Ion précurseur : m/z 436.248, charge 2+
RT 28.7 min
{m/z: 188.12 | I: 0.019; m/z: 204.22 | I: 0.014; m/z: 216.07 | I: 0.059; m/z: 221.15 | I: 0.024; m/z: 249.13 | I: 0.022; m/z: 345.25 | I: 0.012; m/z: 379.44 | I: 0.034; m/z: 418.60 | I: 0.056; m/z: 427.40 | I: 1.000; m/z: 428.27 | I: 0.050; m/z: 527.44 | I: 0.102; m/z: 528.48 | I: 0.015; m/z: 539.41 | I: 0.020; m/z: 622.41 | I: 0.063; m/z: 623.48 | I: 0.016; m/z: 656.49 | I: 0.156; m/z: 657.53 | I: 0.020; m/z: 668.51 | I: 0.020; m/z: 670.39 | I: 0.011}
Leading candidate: NTEPLIGK
Reliability: confident, 99%
Modified residues: none | Molecular formula: C38H66N10O13 | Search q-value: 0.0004 | Residues whose order the peaks leave open: P4-I6, G7-K8
Fragment matches:
precursor-H2O++	427.40
y6	656.49
y5	527.44
b2	216.07
y7++	379.44
y6 M+1	657.53
y5 M+1	528.48
y2	204.22
b3	345.25

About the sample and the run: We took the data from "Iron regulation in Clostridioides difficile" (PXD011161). This one is from Clostridioides difficile 050-P50-2011. The sample: material: cells (cytoplasmic proteome); genotype: wild type; treatment: high iron; dose: 15 µM iron; time: exponential growth phase; medium: Clostridium difficile minimal medium (CDMM). The proteins had been digested by trypsin. These are CID spectra acquired on LTQ Orbitrap Elite. MS2 resolution: low (0.5 m/z tolerance).